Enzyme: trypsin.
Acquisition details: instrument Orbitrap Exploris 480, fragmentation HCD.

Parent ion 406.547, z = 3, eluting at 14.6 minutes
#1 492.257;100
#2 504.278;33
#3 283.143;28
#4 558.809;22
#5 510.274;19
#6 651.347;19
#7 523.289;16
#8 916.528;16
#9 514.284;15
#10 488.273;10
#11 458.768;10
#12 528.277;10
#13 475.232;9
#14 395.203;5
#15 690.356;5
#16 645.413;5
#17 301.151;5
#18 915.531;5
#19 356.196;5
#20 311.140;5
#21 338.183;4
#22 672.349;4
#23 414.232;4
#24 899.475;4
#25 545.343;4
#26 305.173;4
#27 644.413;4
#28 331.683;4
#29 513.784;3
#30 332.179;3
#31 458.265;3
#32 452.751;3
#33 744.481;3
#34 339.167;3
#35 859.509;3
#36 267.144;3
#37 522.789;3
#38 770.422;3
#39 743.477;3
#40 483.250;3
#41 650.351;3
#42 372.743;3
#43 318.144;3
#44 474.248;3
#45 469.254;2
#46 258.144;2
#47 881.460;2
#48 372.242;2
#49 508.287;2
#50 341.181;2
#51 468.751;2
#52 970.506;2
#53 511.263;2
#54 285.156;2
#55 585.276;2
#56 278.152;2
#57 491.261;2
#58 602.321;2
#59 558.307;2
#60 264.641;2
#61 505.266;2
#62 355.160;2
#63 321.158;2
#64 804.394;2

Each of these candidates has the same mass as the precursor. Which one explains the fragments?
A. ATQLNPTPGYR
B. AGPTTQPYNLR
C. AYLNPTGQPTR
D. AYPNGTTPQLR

A fits best.

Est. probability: 99%
Marked peaks:
338.183	y2 +YR
395.203	y3 +G
492.257	y4 +P
690.356	y6 +PT
804.394	y7 +N
301.151	b3 +ATQ
414.232	b4 +L
528.277	b5 +N
321.158	y2-17
474.248	y4-18
475.232	y4-17
672.349	y6-18
899.475	y8-18
283.143	b3-18
510.274	b5-18
318.144	int. PGY